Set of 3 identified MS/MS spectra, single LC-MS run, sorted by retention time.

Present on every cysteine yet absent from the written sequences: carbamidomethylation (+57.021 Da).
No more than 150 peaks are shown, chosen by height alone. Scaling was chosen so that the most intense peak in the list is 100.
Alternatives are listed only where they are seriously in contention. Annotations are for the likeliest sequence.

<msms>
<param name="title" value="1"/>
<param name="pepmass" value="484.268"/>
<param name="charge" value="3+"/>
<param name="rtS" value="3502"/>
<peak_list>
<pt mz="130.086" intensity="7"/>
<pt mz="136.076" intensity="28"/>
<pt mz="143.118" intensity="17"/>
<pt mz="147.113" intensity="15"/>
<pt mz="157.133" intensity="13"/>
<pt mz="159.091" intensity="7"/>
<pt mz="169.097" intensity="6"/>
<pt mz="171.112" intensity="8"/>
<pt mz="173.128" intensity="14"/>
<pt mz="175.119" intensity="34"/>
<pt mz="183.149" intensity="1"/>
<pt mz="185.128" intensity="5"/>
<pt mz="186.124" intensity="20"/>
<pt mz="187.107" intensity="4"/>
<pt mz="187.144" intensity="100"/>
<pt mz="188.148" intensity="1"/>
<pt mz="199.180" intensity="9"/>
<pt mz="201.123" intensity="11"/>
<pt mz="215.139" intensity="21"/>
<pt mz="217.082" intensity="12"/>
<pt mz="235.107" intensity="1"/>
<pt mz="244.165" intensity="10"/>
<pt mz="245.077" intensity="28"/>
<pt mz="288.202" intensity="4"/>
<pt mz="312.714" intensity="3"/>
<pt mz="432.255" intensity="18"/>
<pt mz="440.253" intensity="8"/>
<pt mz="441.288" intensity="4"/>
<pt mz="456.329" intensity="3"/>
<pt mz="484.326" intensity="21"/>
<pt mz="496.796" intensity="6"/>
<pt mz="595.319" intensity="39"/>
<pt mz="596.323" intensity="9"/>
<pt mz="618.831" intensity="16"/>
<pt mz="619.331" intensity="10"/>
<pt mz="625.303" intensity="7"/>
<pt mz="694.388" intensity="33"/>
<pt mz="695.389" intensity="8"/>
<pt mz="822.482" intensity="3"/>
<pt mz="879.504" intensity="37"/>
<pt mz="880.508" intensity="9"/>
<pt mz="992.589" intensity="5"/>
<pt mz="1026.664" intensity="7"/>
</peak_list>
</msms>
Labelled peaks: imm(Y) at 136.076; int IG-CO at 143.118; int IG at 171.112; int VT-CO at 173.128; y1 at 175.119; int GK at 186.124; a2 at 187.144; a2 M+1 at 188.148; int VT at 201.123; b2 at 215.139; int DE-CO at 217.082; int DE at 245.077; y4 at 432.255; y8 2+ at 440.253; y9 2+ at 496.796; y5 at 595.319; y5 M+1 at 596.323; y11 2+ at 618.831; y11 2+ M+1 at 619.331; y6 at 694.388; y6 M+1 at 695.389; y7 at 822.482; y8 at 879.504; y8 M+1 at 880.508; y9 at 992.589
Top hit: TLDEIGKVYGVTR (prob. 0.99)
Calculated mass: 1449.7827 Da

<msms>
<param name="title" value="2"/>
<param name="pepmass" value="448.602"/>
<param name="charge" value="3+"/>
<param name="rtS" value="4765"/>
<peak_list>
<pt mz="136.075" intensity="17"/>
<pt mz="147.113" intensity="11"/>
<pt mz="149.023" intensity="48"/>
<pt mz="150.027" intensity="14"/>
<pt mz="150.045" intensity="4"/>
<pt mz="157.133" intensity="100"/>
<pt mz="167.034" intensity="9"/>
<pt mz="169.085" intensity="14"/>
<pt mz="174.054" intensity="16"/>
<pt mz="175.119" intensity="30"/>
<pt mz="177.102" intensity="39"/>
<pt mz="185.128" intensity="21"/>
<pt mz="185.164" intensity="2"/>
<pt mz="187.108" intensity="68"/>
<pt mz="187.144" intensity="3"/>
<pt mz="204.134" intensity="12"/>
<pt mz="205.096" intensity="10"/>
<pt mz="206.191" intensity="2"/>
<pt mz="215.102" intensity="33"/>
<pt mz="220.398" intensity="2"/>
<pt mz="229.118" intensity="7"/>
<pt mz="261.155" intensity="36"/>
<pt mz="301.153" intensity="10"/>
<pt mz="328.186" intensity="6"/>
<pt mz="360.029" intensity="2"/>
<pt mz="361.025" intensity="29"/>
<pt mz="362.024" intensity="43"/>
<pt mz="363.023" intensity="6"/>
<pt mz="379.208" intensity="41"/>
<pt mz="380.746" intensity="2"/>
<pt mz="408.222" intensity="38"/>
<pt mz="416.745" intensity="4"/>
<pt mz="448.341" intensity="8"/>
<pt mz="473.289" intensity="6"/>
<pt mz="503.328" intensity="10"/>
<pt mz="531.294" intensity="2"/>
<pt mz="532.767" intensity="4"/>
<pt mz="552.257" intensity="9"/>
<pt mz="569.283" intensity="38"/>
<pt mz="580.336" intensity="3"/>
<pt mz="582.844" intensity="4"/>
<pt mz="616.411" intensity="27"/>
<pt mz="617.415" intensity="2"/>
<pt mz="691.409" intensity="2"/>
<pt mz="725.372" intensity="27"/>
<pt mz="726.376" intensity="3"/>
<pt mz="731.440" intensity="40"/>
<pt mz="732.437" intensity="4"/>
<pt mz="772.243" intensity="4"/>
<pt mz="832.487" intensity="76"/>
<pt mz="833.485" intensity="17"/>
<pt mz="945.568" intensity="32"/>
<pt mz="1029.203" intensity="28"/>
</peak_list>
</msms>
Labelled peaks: a2 at 157.133; y1 at 175.119; b2 at 185.128; int LDV at 328.186; y7 2+ at 416.745; y8 2+ at 473.289; y4 at 503.328; y10 2+ at 580.336; y5 at 616.411; y5 M+1 at 617.415; y6 at 731.440; y6 M+1 at 732.437; y7 at 832.487; y7 M+1 at 833.485; y8 at 945.568
Top hit: ALDVLTDLTKVR (prob. 0.99)
Calculated mass: 1342.7820 Da

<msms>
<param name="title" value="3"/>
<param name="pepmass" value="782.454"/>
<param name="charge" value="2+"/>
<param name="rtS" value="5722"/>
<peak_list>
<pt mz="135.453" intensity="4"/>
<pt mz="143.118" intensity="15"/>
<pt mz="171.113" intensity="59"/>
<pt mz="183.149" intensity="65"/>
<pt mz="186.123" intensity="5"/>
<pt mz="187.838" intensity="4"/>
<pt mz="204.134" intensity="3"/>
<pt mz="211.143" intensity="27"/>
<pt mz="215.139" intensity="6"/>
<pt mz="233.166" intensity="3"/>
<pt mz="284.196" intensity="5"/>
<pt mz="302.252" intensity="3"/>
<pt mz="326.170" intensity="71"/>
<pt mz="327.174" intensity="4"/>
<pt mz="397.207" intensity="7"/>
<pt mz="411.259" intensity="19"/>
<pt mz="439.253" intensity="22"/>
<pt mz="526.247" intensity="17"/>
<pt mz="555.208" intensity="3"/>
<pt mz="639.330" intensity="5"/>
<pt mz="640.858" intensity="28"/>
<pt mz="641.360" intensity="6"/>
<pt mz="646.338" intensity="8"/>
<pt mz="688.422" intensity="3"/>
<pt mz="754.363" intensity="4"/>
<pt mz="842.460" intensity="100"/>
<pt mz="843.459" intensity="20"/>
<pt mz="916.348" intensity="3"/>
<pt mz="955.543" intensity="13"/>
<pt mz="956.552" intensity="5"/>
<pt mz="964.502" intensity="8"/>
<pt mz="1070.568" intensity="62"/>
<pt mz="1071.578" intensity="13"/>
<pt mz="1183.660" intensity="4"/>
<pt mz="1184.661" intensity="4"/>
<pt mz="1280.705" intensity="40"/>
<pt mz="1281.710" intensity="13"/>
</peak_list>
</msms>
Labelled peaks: a2 at 143.118; b2 at 171.113; int LP-CO at 183.149; y2-H2O at 186.123; y2 at 204.134; int LP at 211.143; b3 at 284.196; int PLD at 326.170; int PLD M+1 at 327.174; int PVEA at 397.207; int LPLD at 439.253; int PVEAE at 526.247; int PVEAEL at 639.330; y12 2+ at 640.858; y12 2+ M+1 at 641.360; y6 at 646.338; y8 at 842.460; y8 M+1 at 843.459; y9 at 955.543; y9 M+1 at 956.552; y10 at 1070.568; y10 M+1 at 1071.578; y11 at 1183.660; y11 M+1 at 1184.661; y12 at 1280.705; y12 M+1 at 1281.710
Top hit: VALPLDIPVEAELGK (prob. 0.99)
Calculated mass: 1562.8920 Da

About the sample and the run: Enzymatic digestion was performed using trypsin. Measurements were performed with Q Exactive as the instrument.